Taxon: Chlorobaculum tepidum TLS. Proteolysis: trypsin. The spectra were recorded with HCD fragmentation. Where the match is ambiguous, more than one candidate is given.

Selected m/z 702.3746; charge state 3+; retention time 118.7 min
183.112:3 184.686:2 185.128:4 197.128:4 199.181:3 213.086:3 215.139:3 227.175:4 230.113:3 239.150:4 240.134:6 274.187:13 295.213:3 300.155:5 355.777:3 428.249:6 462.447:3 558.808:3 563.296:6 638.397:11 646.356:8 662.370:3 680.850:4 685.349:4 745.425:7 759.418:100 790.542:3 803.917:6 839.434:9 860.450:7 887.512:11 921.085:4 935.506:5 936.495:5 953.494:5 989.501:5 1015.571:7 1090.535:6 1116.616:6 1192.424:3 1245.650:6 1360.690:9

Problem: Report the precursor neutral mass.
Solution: 2104.102 Da, obtained as 3 × (m/z − 1.00728).

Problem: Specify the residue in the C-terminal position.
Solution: Arginine (R).

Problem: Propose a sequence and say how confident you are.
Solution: KALDAFVDETQKPVTGMVR, probability 99%

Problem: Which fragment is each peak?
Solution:
759.418  y_7
274.187  y_2
887.512  y_8
1360.690  y_12
839.434  y_15++
646.356  b_6
860.450  b_8
1015.571  y_9
745.425  b_7
563.296  y_5
1245.650  y_11
428.249  b_4
1090.535  b_10
803.917  y_14++
1116.616  y_10
953.494  y_17++
989.501  b_9
300.155  internal ALD
197.128  internal PV
680.850  y_12++
185.128  internal AL
662.370  y_6
295.213  b_3-H2O
230.113  internal TQ
558.808  y_10++
183.112  b_2-NH3

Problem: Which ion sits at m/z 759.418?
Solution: The ion observed at m/z 759.418 is y_7. It represents the last 7 residues (PVTGMVR), charge 1+.

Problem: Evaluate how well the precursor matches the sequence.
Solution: Error +1.6 ppm vs. calculated m/z 702.3735.

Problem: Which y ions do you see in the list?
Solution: y2, y5, y6, y7, y8, y9, y10, y11, y12, y14, y15 and y17.